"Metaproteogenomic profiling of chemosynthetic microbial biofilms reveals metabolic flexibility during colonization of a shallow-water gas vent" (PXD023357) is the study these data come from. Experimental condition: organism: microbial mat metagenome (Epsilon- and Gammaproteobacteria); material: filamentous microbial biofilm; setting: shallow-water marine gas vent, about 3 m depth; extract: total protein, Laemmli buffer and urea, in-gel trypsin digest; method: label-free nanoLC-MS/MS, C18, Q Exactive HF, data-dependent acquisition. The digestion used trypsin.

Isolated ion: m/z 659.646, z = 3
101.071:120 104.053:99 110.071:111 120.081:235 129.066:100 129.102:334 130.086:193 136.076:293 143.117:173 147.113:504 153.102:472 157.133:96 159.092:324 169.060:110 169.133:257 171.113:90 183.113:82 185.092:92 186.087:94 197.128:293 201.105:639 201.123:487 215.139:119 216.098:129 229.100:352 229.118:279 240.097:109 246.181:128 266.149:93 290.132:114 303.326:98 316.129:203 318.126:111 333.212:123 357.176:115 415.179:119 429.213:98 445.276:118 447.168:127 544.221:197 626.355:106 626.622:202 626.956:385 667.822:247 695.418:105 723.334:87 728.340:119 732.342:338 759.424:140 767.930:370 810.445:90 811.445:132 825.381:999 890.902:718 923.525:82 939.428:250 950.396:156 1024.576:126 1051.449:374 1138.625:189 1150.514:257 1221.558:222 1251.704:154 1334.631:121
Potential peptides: none found
Neutral mass: 1975.916 Da